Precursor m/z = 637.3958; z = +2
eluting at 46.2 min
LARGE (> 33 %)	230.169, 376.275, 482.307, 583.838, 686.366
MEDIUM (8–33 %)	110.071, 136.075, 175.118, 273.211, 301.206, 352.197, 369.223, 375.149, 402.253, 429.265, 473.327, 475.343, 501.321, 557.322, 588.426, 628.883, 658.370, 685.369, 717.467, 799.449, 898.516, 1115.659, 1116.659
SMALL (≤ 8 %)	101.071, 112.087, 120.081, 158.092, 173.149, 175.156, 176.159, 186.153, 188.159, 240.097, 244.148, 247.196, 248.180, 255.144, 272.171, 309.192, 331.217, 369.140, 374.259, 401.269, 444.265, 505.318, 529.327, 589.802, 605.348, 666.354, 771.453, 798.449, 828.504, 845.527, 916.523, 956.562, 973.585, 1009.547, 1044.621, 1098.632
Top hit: (+229.16)-AQQELVK(+229.16)
Confidence: 99%
Molecular formula: C51[13C]8H102N12[15N]2O16 | Theoretical neutral mass: 1272.7807 Da | Error: -2.9 ppm | Organism: Mus musculus | Measured neutral mass: 1272.777 Da | Stretches of unproven order: none
Fragment annotation:
376.275 y1
475.343 y2
588.426 y3
717.467 y4
845.527 y5
973.585 y6
301.206 b1
429.265 b2
557.322 b3
686.366 b4
799.449 b5
898.516 b6
828.504 y5-NH3
956.562 y6-NH3
273.211 a1
401.269 a2
529.327 a3
658.370 a4
771.453 a5
628.883 prec-NH3(2+)
101.071 Imm-Q
230.169 cleaved tag

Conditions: Taxon: Mus musculus. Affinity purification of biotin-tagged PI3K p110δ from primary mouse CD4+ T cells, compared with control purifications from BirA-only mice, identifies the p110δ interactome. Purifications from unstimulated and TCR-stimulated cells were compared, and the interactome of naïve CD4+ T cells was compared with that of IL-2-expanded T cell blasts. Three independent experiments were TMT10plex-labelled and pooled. Experimental condition: material: CD4+ T cell blasts; extract: streptavidin affinity purification; mixed: p110δ-AviTag vs control pull-down, unstimulated vs TCR-stimulated. The protein sample was treated with trypsin for digestion. Instrument: Q Exactive Plus (fragmentation by HCD).